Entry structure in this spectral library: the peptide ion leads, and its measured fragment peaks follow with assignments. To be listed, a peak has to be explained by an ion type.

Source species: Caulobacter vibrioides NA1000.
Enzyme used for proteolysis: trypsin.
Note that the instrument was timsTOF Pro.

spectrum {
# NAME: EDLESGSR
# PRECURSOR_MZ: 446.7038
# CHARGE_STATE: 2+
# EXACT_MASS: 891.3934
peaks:
227.067[52] (b2-H2O)
262.148[15] (y2)
301.158[28] (y3-H2O)
319.177[119] (y3)
330.163[23] (a3)
340.153[33] (b3-H2O)
358.163[28] (b3)
388.193[55] (y4-H2O)
389.179[98] (y4-NH3)
406.202[999] (y4)
517.237[402] (y5-H2O)
535.248[825] (y5)
630.311[31] (y6-H2O)
648.327[436] (y6)
763.356[205] (y7)
}
ID confidence: firm

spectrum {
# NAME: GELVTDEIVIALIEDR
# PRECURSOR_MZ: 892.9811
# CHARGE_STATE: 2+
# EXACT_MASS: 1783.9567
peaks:
300.155[902] (b3)
371.226[199] (a4)
399.221[262] (b4)
419.190[423] (y3)
459.207[56] (internal TDEI)
500.273[416] (b5)
532.272[446] (y4)
597.290[112] (b6-H2O)
645.356[799] (y5)
716.392[999] (y6)
726.332[90] (b7-H2O)
743.413[53] (y13^2)
744.337[92] (b7)
829.481[588] (y7)
857.430[340] (b8)
928.544[887] (y8)
956.488[328] (b9)
1041.635[103] (y9)
1069.586[123] (b10)
1140.626[95] (b11)
1285.696[58] (y11)
1286.703[73] (y11 13C)
1386.734[109] (y12)
}
ID confidence: firm

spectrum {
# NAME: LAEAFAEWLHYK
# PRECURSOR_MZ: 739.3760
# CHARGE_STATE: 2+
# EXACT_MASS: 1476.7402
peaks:
201.087[108] (internal AE)
272.124[189] (internal AEA)
310.177[228] (y2)
314.172[832] (b3)
385.209[369] (b4)
414.213[63] (internal LHY)
419.194[259] (internal AEAF)
447.236[965] (y3)
514.271[71] (b5-H2O)
560.321[499] (y4)
582.798[75] (y9^2)
603.319[56] (b6)
730.871[71] (precursor-NH3^2)
746.400[208] (y5)
857.425[121] (y6-H2O)
875.443[577] (y6)
918.432[71] (b8)
946.477[954] (y7)
1093.549[999] (y8)
1164.581[135] (y9)
1293.624[509] (y10)
1364.661[324] (y11)
1477.753[998] (precursor)
}
ID confidence: firm

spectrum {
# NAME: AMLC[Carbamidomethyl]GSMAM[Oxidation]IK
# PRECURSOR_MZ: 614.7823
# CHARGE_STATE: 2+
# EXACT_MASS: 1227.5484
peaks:
276.101[50] (internal GSM)
407.231[68] (y3)
478.268[244] (y4)
505.227[58] (y9-NH3^2)
513.739[60] (y9^2)
609.311[137] (y5)
632.343[78] (y6-CH4SO)
689.364[311] (y7-CH4SO)
696.345[446] (y6)
753.360[999] (y7)
849.393[487] (y8-CH4SO)
895.372[91] (y8-H2O)
896.384[168] (y8-NH3)
913.397[507] (y8)
962.481[218] (y9-CH4SO)
1026.479[284] (y9)
1027.489[291] (y9 13C)
}
ID confidence: firm